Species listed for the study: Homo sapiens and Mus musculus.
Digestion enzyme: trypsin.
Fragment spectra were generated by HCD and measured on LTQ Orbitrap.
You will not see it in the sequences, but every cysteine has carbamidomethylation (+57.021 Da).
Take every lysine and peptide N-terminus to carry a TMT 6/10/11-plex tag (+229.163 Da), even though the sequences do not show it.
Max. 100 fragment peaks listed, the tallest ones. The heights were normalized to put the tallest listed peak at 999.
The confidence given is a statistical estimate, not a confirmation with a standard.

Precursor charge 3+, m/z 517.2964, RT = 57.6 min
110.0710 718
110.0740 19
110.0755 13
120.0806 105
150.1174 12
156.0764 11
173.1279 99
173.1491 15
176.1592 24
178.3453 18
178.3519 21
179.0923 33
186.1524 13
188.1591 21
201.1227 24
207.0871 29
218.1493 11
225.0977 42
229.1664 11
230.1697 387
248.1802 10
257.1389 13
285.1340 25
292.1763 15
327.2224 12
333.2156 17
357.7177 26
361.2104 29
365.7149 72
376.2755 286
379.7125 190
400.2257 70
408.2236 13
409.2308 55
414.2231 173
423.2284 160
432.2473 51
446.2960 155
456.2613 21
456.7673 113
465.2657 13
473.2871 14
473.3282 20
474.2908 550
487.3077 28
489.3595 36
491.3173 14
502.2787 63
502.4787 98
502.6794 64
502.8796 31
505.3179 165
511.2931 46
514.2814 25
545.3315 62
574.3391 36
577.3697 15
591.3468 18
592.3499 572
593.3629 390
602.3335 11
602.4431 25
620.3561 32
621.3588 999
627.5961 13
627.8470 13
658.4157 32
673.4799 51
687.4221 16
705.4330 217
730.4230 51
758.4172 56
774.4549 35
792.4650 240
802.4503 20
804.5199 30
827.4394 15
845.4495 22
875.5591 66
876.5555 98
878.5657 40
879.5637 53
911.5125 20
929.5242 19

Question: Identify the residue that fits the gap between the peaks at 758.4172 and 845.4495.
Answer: The peaks are 87.0323 apart, matching serine (S) with residue mass 87.0320.

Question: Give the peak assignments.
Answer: 110.07 immonium H, 120.08 immonium F, 173.13 int SL-28, 201.12 int SL, 207.09 int HS-18, 225.10 int HS, 230.17 intact tag, 257.14 int FH-28, 285.13 int FH, 327.22 b1, 376.28 y1, 379.71 b4(2+), 414.22 b5-18(2+), 423.23 b5(2+), 446.30 a2, 456.26 y6-18(2+), 465.27 y6(2+), 474.29 b2, 487.31 y2-18, 505.32 y2, 511.29 precursor-18(3+), 514.28 b7-18(2+), 574.34 y3-18, 592.35 y3, 593.36 a3, 621.36 b3, 687.42 y4-18, 705.43 y4, 730.42 a4, 758.42 b4, 774.45 y5-18, 792.47 y5, 827.44 b5-18, 845.45 b5, 911.51 y6-18, 929.52 y6

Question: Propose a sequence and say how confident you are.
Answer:
1) PFFHSLSEK (very high, 99%)

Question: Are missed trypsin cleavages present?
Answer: No.